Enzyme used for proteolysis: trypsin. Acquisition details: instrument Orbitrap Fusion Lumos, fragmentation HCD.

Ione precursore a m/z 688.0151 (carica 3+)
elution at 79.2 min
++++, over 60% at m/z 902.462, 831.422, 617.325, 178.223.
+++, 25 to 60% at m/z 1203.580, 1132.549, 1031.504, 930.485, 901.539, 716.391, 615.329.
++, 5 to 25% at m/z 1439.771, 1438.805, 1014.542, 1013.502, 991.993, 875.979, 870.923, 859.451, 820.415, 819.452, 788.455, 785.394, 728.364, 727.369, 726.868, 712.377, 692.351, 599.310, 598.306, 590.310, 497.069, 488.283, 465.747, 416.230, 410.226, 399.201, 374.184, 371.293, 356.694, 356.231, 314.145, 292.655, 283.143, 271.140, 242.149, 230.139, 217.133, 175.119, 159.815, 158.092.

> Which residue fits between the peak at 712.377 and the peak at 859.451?
For a gap of 147.074, the match is phenylalanine (F), with residue mass 147.068.

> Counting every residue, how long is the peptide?
Number of residues: 17.

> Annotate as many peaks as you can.
y1 +R 175.119, y4 +EAL 488.283, y5 +E 617.325, y6 +V 716.391, y7 +D 831.422, y8 +A 902.462, y9 +E 1031.504, y10 +T 1132.549, y11 +A 1203.580, b2 +MK[GG] 374.184, b4 +LQ 615.329, b5 +P 712.377, b5++ 356.694, b6 +F 859.451, b7 +A 930.485, b7++ 465.747, y1-NH3 158.092, y5-H2O 599.310, b4-NH3 598.306, internal-LQ 242.149, internal-K[GG]L 356.231

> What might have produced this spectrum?
MK[GG]LQPFATEADVEEALR
Certainty: high

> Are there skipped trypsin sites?
No site was missed.

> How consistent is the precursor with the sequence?
With a calculated m/z of 688.0140, the error comes to +1.6 ppm.

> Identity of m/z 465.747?
m/z 465.747 represents b7++, namely the first 7 residues (MKLQPFA), charge 2+.

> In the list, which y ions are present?
y1, y4, y5, y6, y7, y8, y9, y10 and y11.